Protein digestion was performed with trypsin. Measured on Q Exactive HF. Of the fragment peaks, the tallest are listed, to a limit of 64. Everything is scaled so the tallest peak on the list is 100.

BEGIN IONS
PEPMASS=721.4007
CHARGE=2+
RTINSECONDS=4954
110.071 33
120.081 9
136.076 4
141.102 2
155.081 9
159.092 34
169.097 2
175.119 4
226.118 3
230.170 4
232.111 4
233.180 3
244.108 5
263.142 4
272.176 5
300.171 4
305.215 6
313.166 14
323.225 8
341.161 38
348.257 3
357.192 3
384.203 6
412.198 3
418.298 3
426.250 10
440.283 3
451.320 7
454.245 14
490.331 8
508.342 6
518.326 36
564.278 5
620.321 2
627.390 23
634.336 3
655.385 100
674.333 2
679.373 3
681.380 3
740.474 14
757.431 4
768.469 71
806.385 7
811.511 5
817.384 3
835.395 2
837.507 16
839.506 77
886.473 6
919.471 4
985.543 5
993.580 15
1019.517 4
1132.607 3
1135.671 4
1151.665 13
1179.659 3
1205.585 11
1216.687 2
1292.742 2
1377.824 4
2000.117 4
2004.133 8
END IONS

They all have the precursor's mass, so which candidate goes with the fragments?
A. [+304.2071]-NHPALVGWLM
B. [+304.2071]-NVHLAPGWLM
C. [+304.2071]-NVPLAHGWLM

Option B, [+304.2071]-NVHLAPGWLM. Matches among the b and y ions: 5 for A, 9 for B and 5 for C.

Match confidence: 0.99
Fragment matches:
immonium H: 110.071
internal AP-28: 141.102
internal PG: 155.081
immonium W: 159.092
internal AP: 169.097
internal APG: 226.118
internal GW: 244.108
y2: 263.142
internal WL-28: 272.176
internal WL: 300.171
tag ion: 305.215
internal PGW: 341.161
internal GWL: 357.192
internal APGW: 412.198
internal PGWL: 454.245
a2: 490.331
b2: 518.326
a3: 627.390
b3: 655.385
y6: 674.333
a4: 740.474
b4: 768.469
a5: 811.511
b5: 839.506
b7: 993.580
a8: 1151.665
b8: 1179.659
b9: 1292.742